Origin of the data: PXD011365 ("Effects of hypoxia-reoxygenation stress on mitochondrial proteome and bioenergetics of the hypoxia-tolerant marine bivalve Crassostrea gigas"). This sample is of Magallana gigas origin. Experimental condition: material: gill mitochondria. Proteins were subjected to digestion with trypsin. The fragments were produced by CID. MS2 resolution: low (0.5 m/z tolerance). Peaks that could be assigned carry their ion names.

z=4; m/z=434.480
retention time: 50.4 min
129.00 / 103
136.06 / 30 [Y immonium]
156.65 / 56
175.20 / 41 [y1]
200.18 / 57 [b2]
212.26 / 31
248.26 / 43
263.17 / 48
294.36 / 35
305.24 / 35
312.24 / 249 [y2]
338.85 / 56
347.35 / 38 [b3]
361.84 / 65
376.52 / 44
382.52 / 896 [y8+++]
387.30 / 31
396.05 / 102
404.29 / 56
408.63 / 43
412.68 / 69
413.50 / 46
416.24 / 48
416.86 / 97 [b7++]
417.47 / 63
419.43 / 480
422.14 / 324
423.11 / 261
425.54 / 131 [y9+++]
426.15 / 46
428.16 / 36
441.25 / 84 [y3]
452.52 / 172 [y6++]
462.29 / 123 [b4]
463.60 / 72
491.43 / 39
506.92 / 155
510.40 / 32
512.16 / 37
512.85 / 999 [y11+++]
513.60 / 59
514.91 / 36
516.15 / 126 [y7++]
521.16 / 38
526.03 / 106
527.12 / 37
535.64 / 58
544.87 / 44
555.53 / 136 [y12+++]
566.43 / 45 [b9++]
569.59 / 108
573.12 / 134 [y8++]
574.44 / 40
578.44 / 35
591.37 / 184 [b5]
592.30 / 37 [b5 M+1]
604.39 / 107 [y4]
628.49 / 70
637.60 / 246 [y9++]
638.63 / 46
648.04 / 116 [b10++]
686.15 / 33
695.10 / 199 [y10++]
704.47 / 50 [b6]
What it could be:
  AKFDELKIWYEHR (0.99)
PTMs: none
Elemental formula: C82H119N21O21
Monoisotopic mass: 1733.8889 Da
Matched intensity: 58%
Observed mass: 1733.891 Da